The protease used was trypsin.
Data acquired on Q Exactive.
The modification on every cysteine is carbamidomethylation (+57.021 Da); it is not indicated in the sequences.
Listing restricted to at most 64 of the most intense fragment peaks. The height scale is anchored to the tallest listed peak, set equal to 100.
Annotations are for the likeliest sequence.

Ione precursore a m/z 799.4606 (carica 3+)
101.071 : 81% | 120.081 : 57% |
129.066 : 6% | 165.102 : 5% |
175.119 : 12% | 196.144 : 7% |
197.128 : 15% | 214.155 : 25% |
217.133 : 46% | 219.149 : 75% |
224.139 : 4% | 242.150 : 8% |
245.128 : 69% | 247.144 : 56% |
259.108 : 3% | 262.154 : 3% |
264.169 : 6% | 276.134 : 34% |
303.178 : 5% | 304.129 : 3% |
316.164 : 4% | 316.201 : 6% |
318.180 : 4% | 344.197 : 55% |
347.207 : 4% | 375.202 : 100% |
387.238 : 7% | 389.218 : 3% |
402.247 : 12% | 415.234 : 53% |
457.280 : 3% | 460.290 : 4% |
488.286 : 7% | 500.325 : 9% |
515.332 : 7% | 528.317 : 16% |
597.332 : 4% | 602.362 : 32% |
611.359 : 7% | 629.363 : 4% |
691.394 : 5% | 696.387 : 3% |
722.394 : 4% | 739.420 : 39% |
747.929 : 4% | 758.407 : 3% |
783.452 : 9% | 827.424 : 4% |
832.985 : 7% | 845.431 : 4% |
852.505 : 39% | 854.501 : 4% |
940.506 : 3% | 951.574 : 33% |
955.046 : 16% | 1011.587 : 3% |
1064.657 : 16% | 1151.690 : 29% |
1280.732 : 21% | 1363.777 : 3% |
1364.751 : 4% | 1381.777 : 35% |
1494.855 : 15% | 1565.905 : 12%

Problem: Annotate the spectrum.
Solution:
ion	m/z
y1 +R	175.119
y2 +Q	303.178
y3 +V	402.247
y4 +I	515.332
y5 +S	602.362
y6 +H	739.420
y7 +L	852.505
y8 +V	951.574
y9 +L	1064.657
y10 +S	1151.690
y11 +E	1280.732
y12 +T	1381.777
y12^2	691.394
y13 +L	1494.855
y13^2	747.929
y14 +A	1565.905
y14^2	783.452
y15^2 +V	832.985
y17^2 +PF	955.046
y18^2 +I	1011.587
b2 +VF	247.144
b3 +Q	375.202
b4 +I	488.286
y6-NH3	722.394
y12-H2O	1363.777
y12-NH3	1364.751
a2	219.149
a3	347.207
a4	460.290
internal-QI-CO	214.155
internal-PF-CO	217.133
internal-QI	242.150
internal-PF	245.128
internal-FQ	276.134
internal-FVA	318.180
internal-PFV	344.197
internal-FQI	389.218
internal-PFVA	415.234
internal-IPFV	457.280
internal-PFVAL	528.317
internal-PFVALT	629.363
immonium Q	101.071
immonium F	120.081

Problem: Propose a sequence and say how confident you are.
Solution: VFQIPFVALTESLVLHSIVQR
Reliability: firm

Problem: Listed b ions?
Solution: b2, b3 and b4.

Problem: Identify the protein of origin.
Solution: NAD binding Rossmann fold oxidoreductase (NCU08882, Q7S754), residues 20 to 40.

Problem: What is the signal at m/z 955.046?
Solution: The signal at m/z 955.046 is annotated y17^2: the last 17 residues (PFVALTESLVLHSIVQR), charge 2+.